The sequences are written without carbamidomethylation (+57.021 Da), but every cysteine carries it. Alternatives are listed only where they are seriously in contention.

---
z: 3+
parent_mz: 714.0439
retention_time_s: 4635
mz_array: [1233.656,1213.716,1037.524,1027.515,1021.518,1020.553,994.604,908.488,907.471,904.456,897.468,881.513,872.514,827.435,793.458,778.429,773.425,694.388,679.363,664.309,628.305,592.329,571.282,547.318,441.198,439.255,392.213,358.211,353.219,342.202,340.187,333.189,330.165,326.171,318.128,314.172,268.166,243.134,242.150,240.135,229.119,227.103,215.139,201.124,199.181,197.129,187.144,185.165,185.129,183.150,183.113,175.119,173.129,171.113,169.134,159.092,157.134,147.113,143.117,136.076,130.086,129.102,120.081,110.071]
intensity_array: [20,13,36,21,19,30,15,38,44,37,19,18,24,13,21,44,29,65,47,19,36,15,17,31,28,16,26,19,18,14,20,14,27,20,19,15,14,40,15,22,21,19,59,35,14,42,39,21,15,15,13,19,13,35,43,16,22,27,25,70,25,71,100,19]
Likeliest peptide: GTGYFGVPELVIEVSSISTGK
Confidence: 0.90
PTMs: none | Calculated monoisotopic mass: 2139.1100 Da | Share of listed intensity explained: 34% | Cleavages seen: 7 of 20 | Residues whose order the peaks leave open: G1-V11, S16-I17, S18-G20
Marked peaks:
120.081 Imm-F
129.102 y1-H2O
130.086 y1-NH3
136.076 Imm-Y
147.113 y1
326.171 int. VPE
340.187 y7^2
342.202 int. ELV
392.213 y4
439.255 int. VPEL
592.329 y6
664.309 b7-H2O
679.363 y7
778.429 y8
907.471 y9
1020.553 y10
1233.656 b12

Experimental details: Proteolytic enzyme: trypsin. Measured on Orbitrap Exploris 480 (HCD).